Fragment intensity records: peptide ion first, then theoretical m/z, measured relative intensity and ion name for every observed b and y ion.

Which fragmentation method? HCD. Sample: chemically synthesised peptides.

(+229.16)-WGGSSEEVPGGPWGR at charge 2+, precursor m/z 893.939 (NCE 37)
- 1612.759: 9 b14
- 1371.629: 45 y14
- 1314.607: 11 y13
- 1272.606: 9 b11
- 1257.586: 8 y12
- 1215.584: 4 b10
- 1170.554: 9 y11
- 1083.522: 8 y10
- 1061.510: 47 b8
- 962.442: 100 b7
- 954.479: 23 y9
- 833.399: 34 b6
- 825.437: 47 y8
- 726.368: 85 y7
- 704.357: 13 b5
- 629.315: 9 y6
- 617.324: 15 b4
- 572.294: 13 y5
- 530.292: 15 b3
- 515.273: 17 y4
- 473.271: 17 b2
- 416.250: 45 b1
- 232.140: 11 y2
- 175.119: 40 y1

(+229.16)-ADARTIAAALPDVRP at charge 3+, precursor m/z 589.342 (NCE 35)
- 1183.700: 1 b10
- 1070.616: 2 b9
- 1022.599: 1 y10
- 909.515: 2 y9
- 838.478: 2 y8
- 767.441: 2 y7
- 747.927: 2 b13^2
- 698.393: 86 b12^2
- 696.404: 2 y6
- 675.896: 18 y13^2
- 640.880: 1 b11^2
- 592.353: 24 b10^2
- 583.320: 7 y5
- 535.811: 16 b9^2
- 500.293: 4 b8^2
- 464.774: 2 b7^2
- 429.256: 1 b6^2
- 416.234: 28 b2
- 372.714: 2 b5^2
- 371.240: 100 y3
- 322.190: 3 b4^2
- 301.207: 1 b1
- 292.164: 1 y5^2
- 272.172: 1 y2
- 116.071: 2 y1

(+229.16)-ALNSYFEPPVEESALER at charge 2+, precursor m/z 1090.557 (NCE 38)
- 1879.907: 2 y16
- 1766.823: 3 y15
- 1652.780: 4 y14
- 1565.748: 6 y13
- 1402.685: 12 y12
- 1255.616: 8 y11
- 1151.593: 3 b8
- 1126.574: 100 y10
- 1054.541: 54 b7
- 1029.521: 11 y9
- 932.468: 3 y8
- 925.498: 30 b6
- 833.400: 7 y7
- 778.430: 42 b5
- 704.357: 21 y6
- 615.366: 42 b4
- 575.315: 32 y5
- 563.791: 4 y10^2
- 528.334: 46 b3
- 515.264: 1 y9^2
- 488.283: 8 y4
- 417.246: 4 y3
- 414.291: 44 b2
- 304.162: 5 y2
- 301.207: 87 b1
- 175.119: 42 y1

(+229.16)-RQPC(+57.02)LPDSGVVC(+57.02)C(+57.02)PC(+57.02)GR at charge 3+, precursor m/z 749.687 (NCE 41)
- 1363.555: 25 y12
- 1266.502: 18 y11
- 1240.631: 10 b9
- 1151.475: 52 y10
- 1096.577: 10 b7
- 1064.443: 23 y9
- 1007.422: 9 y8
- 908.354: 62 y7
- 809.285: 68 y6
- 719.887: 16 b11^2
- 670.353: 34 b10^2
- 649.254: 42 y5
- 620.819: 74 b9^2
- 592.308: 20 b8^2
- 548.792: 100 b7^2
- 514.330: 12 b2
- 491.279: 12 b6^2
- 489.224: 62 y4
- 442.752: 21 b5^2
- 392.171: 9 y3
- 386.271: 28 b1
- 386.210: 71 b4^2
- 306.195: 25 b3^2
- 257.669: 18 b2^2
- 232.140: 10 y2
- 193.639: 15 b1^2
- 175.119: 31 y1

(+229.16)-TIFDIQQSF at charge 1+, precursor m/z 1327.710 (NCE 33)
- 1162.631: 5 b8
- 1075.599: 14 b7
- 947.540: 27 b6
- 819.481: 27 b5
- 706.397: 100 b4
- 591.370: 13 b3
- 444.302: 21 b2
- 331.218: 17 b1
- 253.118: 1 y2

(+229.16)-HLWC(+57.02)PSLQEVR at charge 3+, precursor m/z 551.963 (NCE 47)
- 988.488: 1 y8
- 828.457: 15 y7
- 731.405: 10 y6
- 666.393: 5 b3
- 644.373: 7 y5
- 531.289: 7 y4
- 480.313: 48 b2
- 413.715: 4 b4^2
- 403.230: 3 y3
- 367.229: 100 b1
- 333.700: 7 b3^2
- 274.187: 23 y2
- 184.118: 4 b1^2
- 175.119: 23 y1

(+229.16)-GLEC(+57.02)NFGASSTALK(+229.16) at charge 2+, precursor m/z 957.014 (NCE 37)
- 1626.836: 1 y13
- 1537.752: 7 b13
- 1513.752: 4 y12
- 1424.668: 13 b12
- 1384.709: 7 y11
- 1353.631: 12 b11
- 1252.583: 10 b10
- 1165.551: 16 b9
- 1110.636: 16 y9
- 1078.519: 33 b8
- 1007.482: 33 b7
- 963.567: 30 y8
- 950.460: 30 b6
- 906.546: 12 y7
- 835.509: 30 y6
- 803.392: 63 b5
- 748.477: 19 y5
- 689.349: 28 b4
- 661.445: 17 y4
- 560.397: 35 y3
- 529.318: 59 b3
- 489.360: 44 y2
- 400.276: 41 b2
- 376.276: 100 y1
- 287.192: 47 b1

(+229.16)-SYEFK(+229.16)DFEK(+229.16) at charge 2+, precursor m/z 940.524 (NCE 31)
- 1563.846: 7 y8
- 1504.772: 18 b8
- 1400.783: 9 y7
- 1375.730: 9 b7
- 1271.740: 16 y6
- 1228.661: 87 b6
- 1124.672: 12 y5
- 1113.635: 15 b5
- 782.427: 13 y8^2
- 767.414: 19 y4
- 756.377: 6 b4
- 752.890: 17 b8^2
- 700.895: 7 y7^2
- 652.387: 100 y3
- 636.374: 21 y6^2
- 614.834: 27 b6^2
- 609.308: 24 b3
- 505.318: 9 y2
- 480.266: 10 b2
- 376.276: 45 y1
- 317.202: 16 b1

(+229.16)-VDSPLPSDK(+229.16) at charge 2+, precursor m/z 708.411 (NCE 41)
- 1087.583: 6 y8
- 1040.546: 9 b8
- 972.556: 14 y7
- 925.519: 1 b7
- 885.524: 16 y6
- 788.472: 7 y5
- 741.434: 29 b5
- 675.387: 94 y4
- 628.350: 14 b4
- 578.335: 9 y3
- 531.298: 33 b3
- 491.303: 11 y2
- 444.266: 100 b2
- 443.266: 5 y6^2
- 376.276: 74 y1
- 338.197: 1 y4^2
- 329.239: 28 b1

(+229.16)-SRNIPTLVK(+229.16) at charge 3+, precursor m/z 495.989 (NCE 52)
- 898.531: 5 b6
- 797.483: 2 b5
- 786.529: 9 y5
- 700.430: 7 b4
- 689.476: 9 y4
- 588.428: 16 y3
- 587.346: 20 b3
- 475.344: 51 y2
- 473.303: 18 b2
- 449.769: 12 b6^2
- 399.245: 7 b5^2
- 376.276: 100 y1
- 350.719: 7 b4^2
- 317.202: 27 b1
- 294.177: 66 b3^2
- 237.155: 100 b2^2

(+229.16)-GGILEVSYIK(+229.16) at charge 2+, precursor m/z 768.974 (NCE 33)
- 1161.672: 29 b9
- 1080.650: 29 y7
- 1048.588: 21 b8
- 967.566: 29 y6
- 885.524: 29 b7
- 838.524: 43 y5
- 798.492: 50 b6
- 739.455: 64 y4
- 699.424: 93 b5
- 652.423: 29 y3
- 570.381: 43 b4
- 489.360: 36 y2
- 457.297: 57 b3
- 376.276: 100 y1
- 344.213: 21 b2
- 287.192: 14 b1

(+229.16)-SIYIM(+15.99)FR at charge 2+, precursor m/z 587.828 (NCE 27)
- 1000.538: 20 b6
- 858.454: 11 y6
- 853.469: 48 b5
- 745.370: 16 y5
- 706.434: 89 b4
- 593.350: 85 b3
- 469.223: 7 y3
- 430.286: 57 b2
- 322.187: 26 y2
- 317.202: 62 b1
- 175.119: 100 y1

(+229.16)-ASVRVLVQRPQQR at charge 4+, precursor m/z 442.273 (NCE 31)
- 619.898: 2 b9^2
- 562.338: 81 y9^2
- 541.848: 30 b8^2
- 531.325: 50 b12^3
- 528.289: 96 y4
- 512.804: 94 y8^2
- 489.295: 15 y12^3
- 488.638: 27 b11^3
- 487.308: 23 b3
- 477.819: 99 b7^2
- 460.285: 5 y11^3
- 456.262: 92 y7^2
- 445.952: 2 b10^3
- 428.284: 66 b6^2
- 427.262: 19 y10^3
- 413.601: 100 b9^3
- 406.728: 31 y6^2
- 388.239: 39 b2
- 375.228: 3 y9^3
- 371.742: 16 b5^2
- 342.699: 5 y5^2
- 322.208: 73 b4^2
- 304.510: 3 y7^3
- 303.178: 13 y2
- 301.207: 8 b1
- 264.648: 40 y4^2
- 175.119: 49 y1

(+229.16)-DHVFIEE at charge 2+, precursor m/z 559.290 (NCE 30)
- 970.520: 2 b6
- 841.477: 20 b5
- 728.393: 53 b4
- 581.324: 53 b3
- 537.255: 2 y4
- 485.763: 43 b6^2
- 482.256: 33 b2
- 421.242: 31 b5^2
- 390.187: 8 y3
- 364.700: 100 b4^2
- 345.197: 9 b1
- 277.103: 11 y2
- 148.060: 9 y1